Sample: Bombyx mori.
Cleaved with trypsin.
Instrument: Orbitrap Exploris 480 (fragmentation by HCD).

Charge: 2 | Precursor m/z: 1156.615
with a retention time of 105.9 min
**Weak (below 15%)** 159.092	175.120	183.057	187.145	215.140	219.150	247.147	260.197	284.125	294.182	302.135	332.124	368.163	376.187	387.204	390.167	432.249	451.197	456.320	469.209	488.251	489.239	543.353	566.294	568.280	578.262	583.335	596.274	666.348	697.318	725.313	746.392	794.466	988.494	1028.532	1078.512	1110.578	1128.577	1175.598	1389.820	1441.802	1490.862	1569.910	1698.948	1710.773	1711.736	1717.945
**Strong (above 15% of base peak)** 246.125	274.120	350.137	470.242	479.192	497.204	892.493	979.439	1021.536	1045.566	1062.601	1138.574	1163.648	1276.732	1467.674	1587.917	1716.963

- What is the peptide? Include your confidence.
  EGYFVEPTIITGLPHDSPIVK (confidence 0.99)

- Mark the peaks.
  187.145: internal TI-CO
215.140: internal TI
219.150: internal FV-CO
247.147: internal FV
332.124: b(3)-H2O
350.137: b(3)
368.163: internal GYF
376.187: internal FVE
456.320: y(4)
469.209: a(4)
479.192: b(4)-H2O
497.204: b(4)
543.353: y(5)
568.280: a(5)
578.262: b(5)-H2O
596.274: b(5)
697.318: a(6)
725.313: b(6)
794.466: y(15)^2
892.493: y(8)
1045.566: y(10)-NH3
1062.601: y(10)
1163.648: y(11)
1276.732: y(12)
1389.820: y(13)
1490.862: y(14)
1569.910: y(15)-H2O
1587.917: y(15)
1698.948: y(16)-H2O
1716.963: y(16)

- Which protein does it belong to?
  aldehyde dehydrogenase (NAD(+)) (A0A8R1WMM3), residues 401 to 421.

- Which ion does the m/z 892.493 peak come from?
  The ion at m/z 892.493 is y(8), corresponding to the last 8 residues (PHDSPIVK), charge 1+.

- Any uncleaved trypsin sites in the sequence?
  There are none.